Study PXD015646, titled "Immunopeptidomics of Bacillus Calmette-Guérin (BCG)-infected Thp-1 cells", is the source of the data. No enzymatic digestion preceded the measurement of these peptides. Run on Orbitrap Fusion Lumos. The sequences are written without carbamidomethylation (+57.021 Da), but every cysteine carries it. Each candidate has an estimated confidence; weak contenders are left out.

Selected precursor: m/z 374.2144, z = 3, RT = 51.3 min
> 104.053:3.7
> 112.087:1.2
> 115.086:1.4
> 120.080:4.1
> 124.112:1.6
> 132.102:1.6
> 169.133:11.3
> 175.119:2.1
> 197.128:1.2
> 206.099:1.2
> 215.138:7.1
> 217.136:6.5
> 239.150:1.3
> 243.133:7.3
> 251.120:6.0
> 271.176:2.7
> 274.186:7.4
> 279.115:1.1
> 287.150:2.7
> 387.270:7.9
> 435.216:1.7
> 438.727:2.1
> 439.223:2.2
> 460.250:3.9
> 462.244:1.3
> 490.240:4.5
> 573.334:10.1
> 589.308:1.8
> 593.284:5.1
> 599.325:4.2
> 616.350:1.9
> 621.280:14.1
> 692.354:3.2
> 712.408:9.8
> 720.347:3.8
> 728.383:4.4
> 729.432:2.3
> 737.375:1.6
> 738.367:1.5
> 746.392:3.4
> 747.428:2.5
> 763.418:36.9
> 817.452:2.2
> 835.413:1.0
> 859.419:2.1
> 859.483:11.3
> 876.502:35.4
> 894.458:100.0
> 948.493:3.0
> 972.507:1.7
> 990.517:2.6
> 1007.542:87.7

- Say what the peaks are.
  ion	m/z
y1	132.102
y3	387.270
y5	573.334
y6	729.432
y7	876.502
y8	1007.542
y2-NH3	271.176
y6-NH3	712.408
y7-NH3	859.483
y8-NH3	990.517
b8-NH3	972.507
a2	217.136
internal MF-CO	251.120
internal MF	279.115
internal MFR	435.216
internal FRGE	490.240
imm M	104.053
imm R-NH3	112.087
imm F	120.080

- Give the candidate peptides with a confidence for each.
  1. IMFRGEVRL | very high, 99%

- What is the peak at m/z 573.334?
  mz=573.334; ion=y5; description=the last 5 residues (GEVRL), charge 1+

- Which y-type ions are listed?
  y1, y3, y5, y6, y7 and y8.

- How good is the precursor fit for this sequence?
  Error in ppm: -0.8 (calculated m/z 374.2147).

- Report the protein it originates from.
  Ras GTPase-activating protein-binding protein 1 (G3BP1, Q13283, Homo sapiens), residues 400 to 408; number of other genes with the same peptide: 1.